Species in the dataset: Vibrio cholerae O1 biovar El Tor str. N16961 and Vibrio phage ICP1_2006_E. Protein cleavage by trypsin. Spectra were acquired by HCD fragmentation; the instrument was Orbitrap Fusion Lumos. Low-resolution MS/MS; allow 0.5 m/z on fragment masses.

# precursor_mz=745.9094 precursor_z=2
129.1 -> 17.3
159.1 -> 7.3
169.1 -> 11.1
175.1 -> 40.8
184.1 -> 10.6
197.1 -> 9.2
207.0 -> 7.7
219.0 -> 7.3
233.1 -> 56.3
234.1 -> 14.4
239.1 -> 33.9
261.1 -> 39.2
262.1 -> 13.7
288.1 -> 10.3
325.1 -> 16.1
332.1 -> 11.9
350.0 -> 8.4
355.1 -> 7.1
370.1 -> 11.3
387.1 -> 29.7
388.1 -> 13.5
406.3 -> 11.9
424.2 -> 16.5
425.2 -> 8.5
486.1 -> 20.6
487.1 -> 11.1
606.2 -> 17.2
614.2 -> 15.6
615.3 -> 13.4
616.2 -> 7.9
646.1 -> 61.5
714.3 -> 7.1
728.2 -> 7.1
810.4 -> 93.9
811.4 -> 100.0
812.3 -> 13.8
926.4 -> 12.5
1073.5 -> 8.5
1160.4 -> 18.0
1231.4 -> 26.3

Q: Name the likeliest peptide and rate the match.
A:
#1 LFASFDPVKVPDR [confident]

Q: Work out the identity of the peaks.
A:
175.1	y1
233.1	a2
261.1	b2
332.1	b3
370.1	y3-NH3
387.1	y3
486.1	y4
614.2	y5
810.4	y7

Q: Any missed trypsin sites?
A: 1, namely after K9.

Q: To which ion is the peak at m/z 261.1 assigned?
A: m/z 261.1 = b2; the first 2 residues (LF), charge 1+.